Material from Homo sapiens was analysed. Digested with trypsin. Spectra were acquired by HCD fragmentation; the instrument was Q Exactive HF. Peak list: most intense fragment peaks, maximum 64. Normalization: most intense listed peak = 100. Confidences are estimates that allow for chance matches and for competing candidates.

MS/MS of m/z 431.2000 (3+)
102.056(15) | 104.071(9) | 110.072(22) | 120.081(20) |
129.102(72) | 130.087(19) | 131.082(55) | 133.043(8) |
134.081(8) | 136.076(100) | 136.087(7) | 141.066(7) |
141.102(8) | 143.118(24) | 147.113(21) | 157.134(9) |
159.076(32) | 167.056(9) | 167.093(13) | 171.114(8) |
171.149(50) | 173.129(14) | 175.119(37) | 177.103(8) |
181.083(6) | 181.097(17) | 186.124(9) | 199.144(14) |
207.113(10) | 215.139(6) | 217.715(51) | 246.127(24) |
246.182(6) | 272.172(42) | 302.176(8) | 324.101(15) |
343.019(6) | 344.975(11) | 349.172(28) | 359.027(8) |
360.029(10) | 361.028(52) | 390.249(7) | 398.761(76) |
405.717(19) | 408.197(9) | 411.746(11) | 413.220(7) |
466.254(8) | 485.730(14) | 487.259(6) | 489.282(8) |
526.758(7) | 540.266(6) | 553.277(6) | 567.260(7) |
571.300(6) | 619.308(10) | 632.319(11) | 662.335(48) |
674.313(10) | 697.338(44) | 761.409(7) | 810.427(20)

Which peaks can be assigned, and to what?
immonium H (110.072) | a2 (131.082) | immonium C(cam) (133.043) | immonium Y (136.076) | b2-H2O (141.066) | b2 (159.076) | y1 (175.119) | y2 (272.172) | y6++ (349.172) | y7++ (405.717) | y3 (466.254) | y8++ (485.730) | y4 (553.277) | y9++ (567.260) | y6 (697.338) | y7 (810.427)

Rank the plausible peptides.
1. SAYC[+57.0215]LGSSH[+57.0215]PR, very likely